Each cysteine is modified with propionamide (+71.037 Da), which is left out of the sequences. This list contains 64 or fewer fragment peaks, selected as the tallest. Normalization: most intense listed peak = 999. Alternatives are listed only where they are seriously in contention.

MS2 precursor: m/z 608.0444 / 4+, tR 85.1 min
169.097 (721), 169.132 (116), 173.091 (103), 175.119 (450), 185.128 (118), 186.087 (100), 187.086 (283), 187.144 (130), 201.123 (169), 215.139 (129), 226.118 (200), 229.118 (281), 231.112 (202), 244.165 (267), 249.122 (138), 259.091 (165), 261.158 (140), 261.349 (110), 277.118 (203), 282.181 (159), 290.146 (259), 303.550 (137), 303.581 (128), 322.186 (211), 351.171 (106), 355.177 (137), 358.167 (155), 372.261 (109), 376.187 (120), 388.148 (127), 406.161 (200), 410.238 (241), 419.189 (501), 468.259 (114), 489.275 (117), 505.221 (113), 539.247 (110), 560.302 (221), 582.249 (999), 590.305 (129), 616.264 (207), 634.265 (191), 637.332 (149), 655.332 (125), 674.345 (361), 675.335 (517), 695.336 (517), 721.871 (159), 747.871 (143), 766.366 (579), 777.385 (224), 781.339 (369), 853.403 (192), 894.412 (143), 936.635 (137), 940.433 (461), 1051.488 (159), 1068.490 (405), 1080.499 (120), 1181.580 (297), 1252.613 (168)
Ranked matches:
- EFVEEFIWPAIQSSALYEDR | 99%
PTMs: none | Theoretical neutral mass: 2428.1587 Da | Share of listed intensity explained: 69% | Bond coverage: 18 of 19 | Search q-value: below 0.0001
Fragment annotation: 169.097 int(PA) | 175.119 y1 | 185.128 int(AI) | 201.123 int(VE-CO) | 229.118 int(VE) | 249.122 a2 | 259.091 int(EE) | 261.158 int(FI) | 277.118 b2 | 282.181 int(PAI) | 290.146 y2 | 355.177 int(WPA) | 376.187 b3 | 388.148 int(EEF-H2O) | 406.161 int(EEF) | 410.238 int(PAIQ) | 419.189 y3 | 468.259 int(IWPA) | 505.221 b4 | 582.249 y4 | 616.264 b5-H2O | 634.265 b5 | 675.335 y12++ | 695.336 y5 | 766.366 y6 | 781.339 b6 | 853.403 y7 | 894.412 b7 | 940.433 y8 | 1051.488 y9-NH3 | 1068.490 y9 | 1080.499 b8 | 1181.580 y10 | 1252.613 y11

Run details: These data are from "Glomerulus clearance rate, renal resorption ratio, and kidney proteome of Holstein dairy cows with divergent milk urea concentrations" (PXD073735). Organism of origin: Bos taurus. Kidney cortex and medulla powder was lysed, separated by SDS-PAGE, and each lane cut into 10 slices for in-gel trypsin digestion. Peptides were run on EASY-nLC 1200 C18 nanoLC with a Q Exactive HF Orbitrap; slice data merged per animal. Proteolytic enzyme: trypsin. Instrument: Q Exactive HF.